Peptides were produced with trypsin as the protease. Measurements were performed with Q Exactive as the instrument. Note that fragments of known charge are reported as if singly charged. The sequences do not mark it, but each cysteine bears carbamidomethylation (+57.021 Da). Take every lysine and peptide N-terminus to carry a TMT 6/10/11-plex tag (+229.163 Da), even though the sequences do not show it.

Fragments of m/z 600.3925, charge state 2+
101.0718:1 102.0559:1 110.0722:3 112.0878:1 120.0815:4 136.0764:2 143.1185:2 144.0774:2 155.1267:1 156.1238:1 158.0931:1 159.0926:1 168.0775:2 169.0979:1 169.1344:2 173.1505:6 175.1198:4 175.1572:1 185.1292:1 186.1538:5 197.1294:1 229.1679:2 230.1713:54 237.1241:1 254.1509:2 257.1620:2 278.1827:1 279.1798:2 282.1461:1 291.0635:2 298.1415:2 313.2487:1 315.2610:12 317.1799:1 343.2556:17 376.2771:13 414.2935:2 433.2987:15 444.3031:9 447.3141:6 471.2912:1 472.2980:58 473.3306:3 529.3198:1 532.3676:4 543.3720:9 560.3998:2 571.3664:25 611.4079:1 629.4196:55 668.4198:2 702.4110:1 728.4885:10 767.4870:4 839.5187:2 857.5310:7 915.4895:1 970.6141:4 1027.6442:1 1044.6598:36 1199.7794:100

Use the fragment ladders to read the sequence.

Converting the precursor at m/z 600.3925 (2+) to neutral mass gives 1198.770 Da.

From a start of water plus a proton (19.018), the y ions read from the C-terminal end:
y1 376.2771: +357.2593 = K(+229.16)
y2 433.2987: +57.0216 = G
y3 532.3676: +99.0689 = V
y4 629.4196: +97.0520 = P
y5 728.4885: +99.0689 = V
y6 857.5310: +129.0425 = E
Last y ion to MH+: 342.25 = L/I with the terminal +229.16

b-ion ladder, read starting at the N-terminus, from a single proton (1.007):
b1 343.2556: +342.2483 = L/I with the terminal +229.16
b2 472.2980: +129.0424 = E
b3 571.3664: +99.0684 = V
b4 668.4198: +97.0534 = P
b5 767.4870: +99.0672 = V
End of the b ladder to MH+ - H2O: 414.28 = a gap that could be G + K(+229.16)

Matched peptide: LEVPVGK. Calculated mass: 1198.769 Da. Note that the steps do not separate L from I.

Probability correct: 0.99
Ions assigned:
mz,ion
376.2771,y1+
433.2987,y2+
532.3676,y3+
629.4196,y4+
728.4885,y5+
857.5310,y6+
343.2556,b1+
472.2980,b2+
571.3664,b3+
668.4198,b4+
767.4870,b5+
611.4079,y4-H2O+
839.5187,y6-H2O+
315.2610,a1+
444.3031,a2+
543.3720,a3+
1199.7794,precursor+
169.1344,int VP-CO
197.1294,int VP
254.1509,int PVG
102.0559,immonium E
230.1713,tag ion